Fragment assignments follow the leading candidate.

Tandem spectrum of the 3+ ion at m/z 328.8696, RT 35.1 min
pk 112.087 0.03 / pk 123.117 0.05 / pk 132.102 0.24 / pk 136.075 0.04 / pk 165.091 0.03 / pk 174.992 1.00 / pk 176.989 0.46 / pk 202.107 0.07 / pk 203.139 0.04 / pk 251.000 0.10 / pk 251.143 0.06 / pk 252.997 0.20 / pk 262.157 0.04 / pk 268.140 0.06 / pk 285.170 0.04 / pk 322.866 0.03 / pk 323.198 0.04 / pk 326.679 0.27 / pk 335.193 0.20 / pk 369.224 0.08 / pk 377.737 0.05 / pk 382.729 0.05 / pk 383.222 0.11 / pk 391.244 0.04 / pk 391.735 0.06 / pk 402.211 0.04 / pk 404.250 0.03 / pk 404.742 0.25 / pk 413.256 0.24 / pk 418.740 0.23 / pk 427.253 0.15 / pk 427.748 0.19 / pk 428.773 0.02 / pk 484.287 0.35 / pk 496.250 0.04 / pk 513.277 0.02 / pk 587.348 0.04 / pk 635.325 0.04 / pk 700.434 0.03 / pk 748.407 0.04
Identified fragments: b5-NH3++ (326.679), y1 (132.102), b7-NH3++ (418.740), b5++ (335.193), b7++ (427.253), b6-NH3++ (383.222), b6++ (391.735), b2-NH3 (268.140), b6-H2O++ (382.729), y2 (203.139), b2 (285.170), y5 (587.348), b4-NH3 (496.250), parent-H2O+++ (322.866), y6 (700.434), immonium R-NH3 (112.087), y7++ (428.773), b4 (513.277)
Ranked matches: {"QRIDRLAL": "99%"}
Modified residues: none
Theoretical neutral mass: 983.5876 Da
Precursor mass error: -0.7 ppm
Bond coverage: 7 of 7
Source protein: Nuclear mitotic apparatus protein 1 (NUMA1, Q14980)
Protein positions: 256-263
Taxon: Homo sapiens

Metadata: The sample was prepared from Homo sapiens. Experimental condition: strain: LP-1; material: cell line MHC class I immunopeptides; extract: sequential acetonitrile elution (mix). A protease was not used on the sample before the peptides were measured. The spectra come from Q Exactive, and fragmentation was by HCD.